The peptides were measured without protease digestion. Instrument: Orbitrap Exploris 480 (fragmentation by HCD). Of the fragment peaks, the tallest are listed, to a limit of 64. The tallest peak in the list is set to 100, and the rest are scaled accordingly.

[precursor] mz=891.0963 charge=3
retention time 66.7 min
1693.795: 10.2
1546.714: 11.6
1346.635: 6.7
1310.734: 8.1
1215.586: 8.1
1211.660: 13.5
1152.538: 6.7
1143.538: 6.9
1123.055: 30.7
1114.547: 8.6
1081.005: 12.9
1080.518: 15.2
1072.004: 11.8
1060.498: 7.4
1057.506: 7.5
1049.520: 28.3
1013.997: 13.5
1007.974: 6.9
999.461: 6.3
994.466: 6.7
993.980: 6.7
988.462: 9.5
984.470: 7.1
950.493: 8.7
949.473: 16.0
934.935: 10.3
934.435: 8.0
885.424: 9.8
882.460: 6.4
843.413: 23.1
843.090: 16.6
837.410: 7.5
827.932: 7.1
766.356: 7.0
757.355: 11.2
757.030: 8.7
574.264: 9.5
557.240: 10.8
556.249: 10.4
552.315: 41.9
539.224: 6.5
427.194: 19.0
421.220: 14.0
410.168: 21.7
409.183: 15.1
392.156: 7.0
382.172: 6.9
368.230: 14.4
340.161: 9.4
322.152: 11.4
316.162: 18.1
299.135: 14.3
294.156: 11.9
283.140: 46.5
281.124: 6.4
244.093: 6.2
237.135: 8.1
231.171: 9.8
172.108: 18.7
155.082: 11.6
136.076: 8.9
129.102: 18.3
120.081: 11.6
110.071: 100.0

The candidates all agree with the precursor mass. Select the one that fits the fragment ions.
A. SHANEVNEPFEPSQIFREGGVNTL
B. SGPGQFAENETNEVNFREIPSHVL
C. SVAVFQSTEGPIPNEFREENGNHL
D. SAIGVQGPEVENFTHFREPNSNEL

Option B. Matched b and y ions: 1 for A, 16 for B, 1 for C and 0 for D.

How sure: 99%
Interpreted peaks: immonium H at 110.071 | immonium F at 120.081 | int GP at 155.082 | y_2 at 231.171 | int HV at 237.135 | int EN at 244.093 | b_4-H2O at 281.124 | int PGQ at 283.140 | b_4 at 299.135 | int PSH at 322.152 | int GPGQ at 340.161 | y_3 at 368.230 | b_5-H2O at 409.183 | b_5-NH3 at 410.168 | int PSHV at 421.220 | b_5 at 427.194 | y_5 at 552.315 | b_6-H2O at 556.249 | b_6-NH3 at 557.240 | b_6 at 574.264 | y_14++ at 827.932 | prec-NH3+++ at 885.424 | y_16++ at 949.473 | y_17++ at 1013.997 | y_18++ at 1049.520 | b_19++ at 1060.498 | y_19-NH3++ at 1114.547 | y_19++ at 1123.055 | b_21-H2O++ at 1143.538 | b_21++ at 1152.538 | y_10 at 1211.660 | y_21++ at 1215.586 | y_11 at 1310.734